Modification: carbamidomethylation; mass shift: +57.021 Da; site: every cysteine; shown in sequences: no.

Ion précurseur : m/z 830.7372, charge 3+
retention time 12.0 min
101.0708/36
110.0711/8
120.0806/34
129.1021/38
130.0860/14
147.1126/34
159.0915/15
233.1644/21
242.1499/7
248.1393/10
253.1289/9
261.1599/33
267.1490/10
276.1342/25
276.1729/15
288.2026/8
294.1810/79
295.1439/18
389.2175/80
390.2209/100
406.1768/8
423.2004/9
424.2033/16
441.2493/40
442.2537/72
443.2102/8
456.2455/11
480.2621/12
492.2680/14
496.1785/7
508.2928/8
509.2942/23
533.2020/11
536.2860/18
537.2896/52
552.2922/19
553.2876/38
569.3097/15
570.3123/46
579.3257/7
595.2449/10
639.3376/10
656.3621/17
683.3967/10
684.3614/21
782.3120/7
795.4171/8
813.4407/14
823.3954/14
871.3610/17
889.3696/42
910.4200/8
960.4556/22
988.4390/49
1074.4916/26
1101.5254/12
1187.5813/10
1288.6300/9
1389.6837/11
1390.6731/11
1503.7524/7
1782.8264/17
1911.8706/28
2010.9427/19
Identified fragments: 110.07 immonium H; 120.08 immonium F; 129.10 y_1-H2O; 130.09 y_1-NH3; 147.11 y_1; 159.09 immonium W; 294.18 y_2; 456.25 int. PTSAV; 480.26 y_3; 496.18 int. NHDE; 533.20 b_4; 579.33 y_4; 823.40 y_6; 871.36 b_8-H2O; 889.37 b_8; 960.46 y_7; 988.44 b_9; 1074.49 y_8; 1101.53 b_10; 1187.58 y_9; 1288.63 y_10; 1389.68 y_11; 1782.83 b_16; 1911.87 b_17; 2010.94 b_18
Sequence: KDECPTSAVITTINHDEVWFK
Match confidence: 0.99
Elemental formula: C110H168N28O36S
Explained intensity: 38%
Cleavages seen: 14 of 20
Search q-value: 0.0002
Neutral mass: 2489.190 Da

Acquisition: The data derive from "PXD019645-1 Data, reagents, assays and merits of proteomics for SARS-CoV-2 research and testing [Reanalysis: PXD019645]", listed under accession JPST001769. Digested with trypsin. Spectra from Orbitrap Fusion Lumos.